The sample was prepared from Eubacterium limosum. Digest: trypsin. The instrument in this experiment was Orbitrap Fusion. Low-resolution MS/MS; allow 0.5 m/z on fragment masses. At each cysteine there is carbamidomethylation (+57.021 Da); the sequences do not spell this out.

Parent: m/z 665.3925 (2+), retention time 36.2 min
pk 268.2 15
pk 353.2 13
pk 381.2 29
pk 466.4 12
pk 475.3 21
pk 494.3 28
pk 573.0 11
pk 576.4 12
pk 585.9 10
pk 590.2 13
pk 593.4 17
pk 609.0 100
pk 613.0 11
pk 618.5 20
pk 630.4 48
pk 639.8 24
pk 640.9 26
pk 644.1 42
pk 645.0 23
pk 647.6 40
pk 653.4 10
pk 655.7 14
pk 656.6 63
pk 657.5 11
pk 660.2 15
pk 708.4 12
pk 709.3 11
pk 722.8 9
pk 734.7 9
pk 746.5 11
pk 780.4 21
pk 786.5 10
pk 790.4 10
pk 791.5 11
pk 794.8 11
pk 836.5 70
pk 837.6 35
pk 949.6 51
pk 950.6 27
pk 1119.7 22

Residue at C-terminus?
The residue is lysine (K).

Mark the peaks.
593.4 = y_5, 708.4 = y_6 +D, 836.5 = y_8 +GA, 475.3 = y_9++ +L, 1119.7 = y_11 +GL, 609.0 = y_12++ +P, 268.2 = b_3 +LPG, 576.4 = y_5-NH3, 353.2 = a_4, 466.4 = a_5, 381.2 = y_3 or b_4, 494.3 = y_4 or b_5, 949.6 = y_9 or b_10, 656.6 = prec-H2O++, 837.6 = y_8 isotope

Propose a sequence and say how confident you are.
LPGLLGADVLSFK
Confidence in the match: 0.99

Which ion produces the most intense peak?
The peak at m/z 609.0 comes from y_12++, that is, the last 12 residues (PGLLGADVLSFK), charge 2+.

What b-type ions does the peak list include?
b3.

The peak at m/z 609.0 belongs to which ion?
m/z 609.0 is assigned as y_12++, that is, the last 12 residues (PGLLGADVLSFK), charge 2+.